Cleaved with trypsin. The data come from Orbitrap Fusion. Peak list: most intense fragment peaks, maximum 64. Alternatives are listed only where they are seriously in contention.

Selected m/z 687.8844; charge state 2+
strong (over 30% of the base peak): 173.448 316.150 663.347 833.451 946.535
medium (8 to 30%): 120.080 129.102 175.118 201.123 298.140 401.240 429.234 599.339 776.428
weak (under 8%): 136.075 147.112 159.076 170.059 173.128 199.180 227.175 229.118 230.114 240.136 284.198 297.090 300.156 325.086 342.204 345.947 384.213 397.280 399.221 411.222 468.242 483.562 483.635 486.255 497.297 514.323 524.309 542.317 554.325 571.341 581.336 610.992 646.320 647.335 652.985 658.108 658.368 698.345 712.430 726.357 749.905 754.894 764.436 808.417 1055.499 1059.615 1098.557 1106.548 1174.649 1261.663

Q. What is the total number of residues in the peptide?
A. Length: 12 residues.

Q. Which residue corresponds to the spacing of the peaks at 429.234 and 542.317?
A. They sit 113.083 apart, and that matches leucine or isoleucine (L/I) (residue mass 113.084).

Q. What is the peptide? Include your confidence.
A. LSDLLGIPLYDR
ID confidence: secure, 99%

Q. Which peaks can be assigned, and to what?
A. Imm-Y = 136.075 | a2 = 173.128 | y1 = 175.118 | internal LL-CO = 199.180 | b2 = 201.123 | internal LL = 227.175 | internal DL = 229.118 | internal LLG = 284.198 | b3-H2O = 298.140 | b3 = 316.150 | internal DLL = 342.204 | internal LLGI = 397.280 | internal DLLG = 399.221 | a4 = 401.240 | b4-H2O = 411.222 | b4 = 429.234 | a5 = 514.323 | b5-H2O = 524.309 | b5 = 542.317 | a6 = 571.341 | b6-H2O = 581.336 | b6 = 599.339 | y5-NH3 = 646.320 | y5 = 663.347 | b7 = 712.430 | y6 = 776.428 | y7 = 833.451 | y8 = 946.535 | y9 = 1059.615 | y10 = 1174.649 | y11 = 1261.663

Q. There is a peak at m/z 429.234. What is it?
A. m/z 429.234 is assigned as b4, that is, the first 4 residues (LSDL), charge 1+.

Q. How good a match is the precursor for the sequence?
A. Theoretical m/z = 687.8850, thus error = -0.9 ppm.